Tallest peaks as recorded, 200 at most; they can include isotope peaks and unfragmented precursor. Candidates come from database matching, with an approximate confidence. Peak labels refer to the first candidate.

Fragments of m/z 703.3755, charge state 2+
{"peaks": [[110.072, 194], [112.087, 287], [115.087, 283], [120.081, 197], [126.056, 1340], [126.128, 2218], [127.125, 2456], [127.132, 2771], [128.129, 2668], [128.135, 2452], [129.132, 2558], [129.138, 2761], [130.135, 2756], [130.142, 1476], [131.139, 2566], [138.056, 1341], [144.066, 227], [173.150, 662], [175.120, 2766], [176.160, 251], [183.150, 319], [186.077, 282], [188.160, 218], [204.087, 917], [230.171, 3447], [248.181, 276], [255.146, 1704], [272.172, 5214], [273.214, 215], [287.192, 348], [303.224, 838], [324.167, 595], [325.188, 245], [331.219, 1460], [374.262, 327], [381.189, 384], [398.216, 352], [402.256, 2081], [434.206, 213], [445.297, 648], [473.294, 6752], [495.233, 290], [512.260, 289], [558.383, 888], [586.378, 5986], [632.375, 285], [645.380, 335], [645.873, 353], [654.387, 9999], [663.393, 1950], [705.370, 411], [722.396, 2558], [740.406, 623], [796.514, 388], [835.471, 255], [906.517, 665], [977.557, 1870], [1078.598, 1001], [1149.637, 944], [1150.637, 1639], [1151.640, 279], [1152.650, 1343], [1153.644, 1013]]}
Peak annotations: 175.120 is y1 +R, 272.172 is y2 +P, 331.219 is b1 +(tmt)-T, 402.256 is b2 +A, 473.294 is b3 +A, 586.378 is b4 +I, 796.514 is b6 +PI, 255.146 is y2-NH3, 398.216 is y4-H3PO4, 512.260 is y5-H3PO4, 722.396 is y7-H3PO4, 906.517 is y9-H3PO4, 977.557 is y10-H3PO4, 303.224 is a1, 374.262 is a2, 445.297 is a3, 558.383 is a4, 654.387 is precursor-H3PO4^2+, 325.188 is int PIN, 112.087 is immonium R-NH3, 230.171 is whole tag, 126.128 is reporter ion, 127.125 is reporter ion, 127.132 is reporter ion, 128.129 is reporter ion, 128.135 is reporter ion, 129.132 is reporter ion, 129.138 is reporter ion, 130.135 is reporter ion, 130.142 is reporter ion, 131.139 is reporter ion
Matches:
1) (tmt)-TAAIPINGS(ph)PR - 99%
Modified residues: a TMT 6/10/11-plex tag on the N-terminus and phosphorylation on S9
Formula: C55[13C]4H102N16[15N]O20P
Matched intensity: 79%
Bond coverage: 7 of 10
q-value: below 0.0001

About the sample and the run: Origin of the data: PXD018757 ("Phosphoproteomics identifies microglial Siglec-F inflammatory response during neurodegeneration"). The biological source of the sample is Mus musculus. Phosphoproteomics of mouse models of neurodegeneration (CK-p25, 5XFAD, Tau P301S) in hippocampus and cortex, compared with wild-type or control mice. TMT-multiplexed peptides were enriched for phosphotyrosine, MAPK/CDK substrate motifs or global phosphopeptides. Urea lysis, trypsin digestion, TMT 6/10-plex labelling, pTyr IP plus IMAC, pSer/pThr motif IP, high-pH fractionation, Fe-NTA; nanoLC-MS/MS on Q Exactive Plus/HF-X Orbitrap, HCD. Sample conditions: method: TMT labelled, phosphopeptide enrichment, LC-MS/MS. Digestion protease: trypsin. Fragmentation used: HCD.